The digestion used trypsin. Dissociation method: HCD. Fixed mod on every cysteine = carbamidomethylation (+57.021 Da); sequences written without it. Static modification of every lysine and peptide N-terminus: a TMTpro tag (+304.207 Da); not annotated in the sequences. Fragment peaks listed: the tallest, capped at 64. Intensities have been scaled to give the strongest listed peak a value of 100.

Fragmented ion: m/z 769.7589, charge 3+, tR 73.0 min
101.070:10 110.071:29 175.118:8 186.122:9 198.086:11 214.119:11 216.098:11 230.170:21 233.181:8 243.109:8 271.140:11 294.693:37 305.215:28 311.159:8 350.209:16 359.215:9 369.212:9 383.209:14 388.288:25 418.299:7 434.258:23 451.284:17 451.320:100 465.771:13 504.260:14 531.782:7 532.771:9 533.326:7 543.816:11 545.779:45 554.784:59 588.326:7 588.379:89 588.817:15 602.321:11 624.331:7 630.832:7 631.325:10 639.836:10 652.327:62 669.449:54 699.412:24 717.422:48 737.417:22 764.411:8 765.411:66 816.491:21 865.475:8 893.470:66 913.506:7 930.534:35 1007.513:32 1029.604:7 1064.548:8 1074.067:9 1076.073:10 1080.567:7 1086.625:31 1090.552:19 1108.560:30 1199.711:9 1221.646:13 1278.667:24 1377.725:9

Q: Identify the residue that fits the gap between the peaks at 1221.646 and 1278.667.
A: The spacing of 57.021 matches glycine (G), whose residue mass is 57.021.

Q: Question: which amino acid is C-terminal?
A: K, that is, lysine.

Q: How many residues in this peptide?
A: Residues: 14.

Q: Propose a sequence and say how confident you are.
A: EW(diox)IQNTLGVNVEHK (highly likely, 90%)

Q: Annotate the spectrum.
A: 101.070 = imm. Q, 110.071 = imm. H, 186.122 = internal VN-CO, 198.086 = internal NT-H2O, 214.119 = internal VN, 216.098 = internal NT, 243.109 = internal QN, 271.140 = internal GVN, 294.693 = y2++, 305.215 = intact tag, 350.209 = y3-H2O++, 359.215 = y3++, 434.258 = b1, 451.320 = y1, 465.771 = y5++, 543.816 = y7++, 588.379 = y2, 624.331 = a2, 652.327 = b2, 699.412 = y3-H2O, 717.422 = y3, 737.417 = a3, 765.411 = b3, 816.491 = y4, 865.475 = a4, 893.470 = b4, 913.506 = y5-NH3, 930.534 = y5, 1007.513 = b5, 1029.604 = y6, 1080.567 = a6, 1086.625 = y7, 1090.552 = b6-H2O, 1108.560 = b6, 1199.711 = y8, 1221.646 = b7, 1278.667 = b8, 1377.725 = b9

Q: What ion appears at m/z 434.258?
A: That's b1 at m/z 434.258, in other words the first residue (E), charge 1+.

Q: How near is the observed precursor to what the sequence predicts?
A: +1.4 ppm, based on a calculated m/z of 769.7578.